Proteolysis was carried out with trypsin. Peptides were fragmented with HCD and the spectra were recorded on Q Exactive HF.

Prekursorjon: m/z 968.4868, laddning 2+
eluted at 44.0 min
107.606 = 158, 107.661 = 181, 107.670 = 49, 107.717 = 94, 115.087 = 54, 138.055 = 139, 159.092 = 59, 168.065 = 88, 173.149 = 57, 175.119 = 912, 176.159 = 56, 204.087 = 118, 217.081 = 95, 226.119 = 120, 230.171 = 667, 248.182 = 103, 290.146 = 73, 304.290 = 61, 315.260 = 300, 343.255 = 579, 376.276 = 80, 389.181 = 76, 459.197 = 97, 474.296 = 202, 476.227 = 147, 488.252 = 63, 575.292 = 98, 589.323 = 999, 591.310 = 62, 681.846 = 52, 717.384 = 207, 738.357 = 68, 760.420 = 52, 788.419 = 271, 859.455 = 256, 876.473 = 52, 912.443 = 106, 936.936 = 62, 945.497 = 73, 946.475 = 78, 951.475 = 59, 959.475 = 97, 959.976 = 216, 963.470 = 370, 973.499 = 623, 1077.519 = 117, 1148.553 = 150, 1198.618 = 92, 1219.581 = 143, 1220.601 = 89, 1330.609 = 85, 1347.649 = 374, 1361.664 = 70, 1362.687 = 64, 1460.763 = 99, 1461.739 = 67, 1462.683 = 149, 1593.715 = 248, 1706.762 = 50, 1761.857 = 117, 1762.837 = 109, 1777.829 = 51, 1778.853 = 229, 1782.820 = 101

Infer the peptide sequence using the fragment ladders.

From precursor m/z 968.4868 and charge 2+, the neutral mass comes to 1934.959 Da.

y ions: C-terminus first, starting mass water plus a proton (19.018):
y1 175.119: +156.101 = R
y2 290.146: +115.027 = D
y3 476.227: +186.081 = W
y4 575.292: +99.065 = V
y5 738.357: +163.065 = Y
y7 963.470: +225.113 = tentatively P + Q, order unknown
y8 1077.519: +114.049 = N
y9 1148.553: +71.034 = A
y10 1219.581: +71.028 = A
y11 1347.649: +128.068 = Q
y12 1462.683: +115.034 = D
y13 1593.715: +131.032 = M
Intact peptide (MH+) less the final y ion: 342.25 = L/I with the terminal +229.16

Start at 1.007 (a proton) and follow the b series from the N-terminus:
b1 343.255: +342.248 = L/I with the terminal +229.16
b2 474.296: +131.041 = M
b3 589.323: +115.027 = D
b4 717.384: +128.061 = Q
b5 788.419: +71.035 = A
b6 859.455: +71.036 = A
b7 973.499: +114.044 = N
b9 1198.618: +225.119 = tentatively P + Q, order unknown
b10 1361.664: +163.046 = Y
b 1761.857: +400.193 = an unresolved gap
Interval from the last b ion to the full peptide (MH+ less H2O): 156.10 = R

These singly charged ions give only part of the sequence: [+229.1629]-LMDQAAN{225.119}YVWDR. Read L as L or I.

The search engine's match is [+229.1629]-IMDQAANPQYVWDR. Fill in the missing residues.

225.119: PQ, 225.111 by calculation
Calculated mass 1934.951 Da; observed 1934.959 Da.

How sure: 0.99
What each peak is: [(175.119, "y1"), (290.146, "y2"), (476.227, "y3"), (575.292, "y4"), (738.357, "y5"), (963.470, "y7"), (1077.519, "y8"), (1148.553, "y9"), (1219.581, "y10"), (1347.649, "y11"), (1462.683, "y12"), (1593.715, "y13"), (343.255, "b1"), (474.296, "b2"), (589.323, "b3"), (717.384, "b4"), (788.419, "b5"), (859.455, "b6"), (973.499, "b7"), (1198.618, "b9"), (1361.664, "b10"), (1761.857, "b13"), (459.197, "y3-NH3"), (1330.609, "y11-NH3"), (315.260, "a1"), (760.420, "a5"), (959.475, "precursor-H2O++"), (959.976, "precursor-NH3++"), (226.119, "int. PQ"), (389.181, "int. PQY"), (488.252, "int. PQYV"), (159.092, "imm(W)"), (230.171, "whole tag")]